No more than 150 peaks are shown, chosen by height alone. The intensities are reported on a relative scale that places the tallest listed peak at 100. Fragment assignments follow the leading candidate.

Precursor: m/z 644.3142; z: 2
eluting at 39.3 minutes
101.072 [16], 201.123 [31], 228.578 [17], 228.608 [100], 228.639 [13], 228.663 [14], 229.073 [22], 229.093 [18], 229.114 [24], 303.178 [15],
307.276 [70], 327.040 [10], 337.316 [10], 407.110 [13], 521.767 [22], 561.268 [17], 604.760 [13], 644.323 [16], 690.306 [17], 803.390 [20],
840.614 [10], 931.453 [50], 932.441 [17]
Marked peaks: 101.07: imm. Q, 201.12: a2, 229.11: b2, 303.18: y2, 561.27: y4, 690.31: y5, 803.39: y6, 931.45: y8
Match: DLQGALEEEQR
How sure: very high
Modified residues: none
Chemical formula: C52H86N16O22
Calculated monoisotopic mass: 1286.6103 Da
Mass error: +2.8 ppm
Explained intensity: 34%
Bond coverage: 6 of 10

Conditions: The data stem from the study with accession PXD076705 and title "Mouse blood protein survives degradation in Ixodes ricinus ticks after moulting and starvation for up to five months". The sample was obtained from Ixodes ricinus. Enzymatic digestion was performed using trypsin. Fragmentation: HCD; instrument: Q Exactive HF.